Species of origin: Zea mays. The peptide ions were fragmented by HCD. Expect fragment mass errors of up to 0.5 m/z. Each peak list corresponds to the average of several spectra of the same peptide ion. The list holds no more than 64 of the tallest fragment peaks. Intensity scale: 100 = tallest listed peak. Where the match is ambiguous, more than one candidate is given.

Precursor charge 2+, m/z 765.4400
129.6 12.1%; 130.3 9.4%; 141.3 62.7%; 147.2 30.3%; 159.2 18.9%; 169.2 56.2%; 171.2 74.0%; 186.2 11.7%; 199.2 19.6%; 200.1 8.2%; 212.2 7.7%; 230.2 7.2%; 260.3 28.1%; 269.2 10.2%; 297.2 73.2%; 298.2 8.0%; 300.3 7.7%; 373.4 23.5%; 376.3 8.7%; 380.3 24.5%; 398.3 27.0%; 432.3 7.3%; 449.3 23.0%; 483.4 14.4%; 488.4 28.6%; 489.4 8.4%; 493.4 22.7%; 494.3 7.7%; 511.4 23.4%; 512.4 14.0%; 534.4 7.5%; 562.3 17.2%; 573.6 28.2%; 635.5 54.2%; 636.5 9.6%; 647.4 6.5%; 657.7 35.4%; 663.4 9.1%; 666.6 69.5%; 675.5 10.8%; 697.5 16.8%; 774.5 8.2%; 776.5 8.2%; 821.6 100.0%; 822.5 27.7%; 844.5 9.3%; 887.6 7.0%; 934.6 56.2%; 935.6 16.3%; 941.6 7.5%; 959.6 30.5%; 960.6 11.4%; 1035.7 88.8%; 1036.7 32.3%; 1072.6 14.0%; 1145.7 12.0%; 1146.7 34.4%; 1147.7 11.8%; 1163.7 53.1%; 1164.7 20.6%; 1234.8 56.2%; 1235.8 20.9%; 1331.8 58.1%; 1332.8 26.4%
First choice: VVPAQTLWFDILK (0.99)
Modifications: none
Molecular formula: C75H116N16O18
Calculated monoisotopic mass: 1528.8654 Da
Residues the ladder does not order: none
Interpreted peaks: 147.2 (y1); 159.2 (immonium W); 171.2 (a2); 199.2 (b2); 260.3 (y2); 373.4 (y3); 488.4 (y4); 489.4 (y4 iso1); 573.6 (y9-H2O++); 635.5 (y5); 636.5 (y5 iso1); 666.6 (y11++); 821.6 (y6); 822.5 (y6 iso1); 934.6 (y7); 935.6 (y7 iso1); 1035.7 (y8); 1036.7 (y8 iso1); 1145.7 (y9-H2O); 1146.7 (y9-NH3); 1147.7 (y9-NH3 iso1); 1163.7 (y9); 1164.7 (y9 iso1); 1234.8 (y10); 1235.8 (y10 iso1); 1331.8 (y11); 1332.8 (y11 iso1)